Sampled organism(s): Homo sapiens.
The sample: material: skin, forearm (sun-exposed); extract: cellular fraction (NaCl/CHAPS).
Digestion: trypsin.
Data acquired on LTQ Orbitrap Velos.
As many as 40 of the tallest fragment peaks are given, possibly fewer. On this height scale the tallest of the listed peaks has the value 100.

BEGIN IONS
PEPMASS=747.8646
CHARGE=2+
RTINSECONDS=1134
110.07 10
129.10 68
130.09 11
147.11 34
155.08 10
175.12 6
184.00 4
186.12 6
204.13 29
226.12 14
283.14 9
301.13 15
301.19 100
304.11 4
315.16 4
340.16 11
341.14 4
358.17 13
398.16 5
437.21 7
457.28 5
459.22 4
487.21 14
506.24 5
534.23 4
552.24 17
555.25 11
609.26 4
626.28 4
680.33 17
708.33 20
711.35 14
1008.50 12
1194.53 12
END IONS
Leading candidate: GDKGEPGGPGADGVPGK (90%)
Monoisotopic mass: 1493.7110 Da | Precursor error: +2.4 ppm | Explained intensity: 73% | Cleavages seen: 6 of 16 | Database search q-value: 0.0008 | Protein's organism: Homo sapiens | Neutral mass: 1493.715 Da
What each peak is: 301.19 [y_3], 129.10 [y_1-H2O], 147.11 [y_1], 204.13 [y_2], 487.21 [b_5], 226.12 [int(PGA)], 358.17 [b_4], 1008.50 [y_12], 1194.53 [b_14], 130.09 [y_1-NH3], 340.16 [b_4-H2O], 155.08 [int(PG)], 283.14 [b_3-H2O], 437.21 [int(PGGPGA)], 186.12 [y_2-H2O], 398.16 [int(PGADG)], 457.28 [y_5], 459.22 [a_5], 341.14 [b_4-NH3], 315.16 [int(KGE)]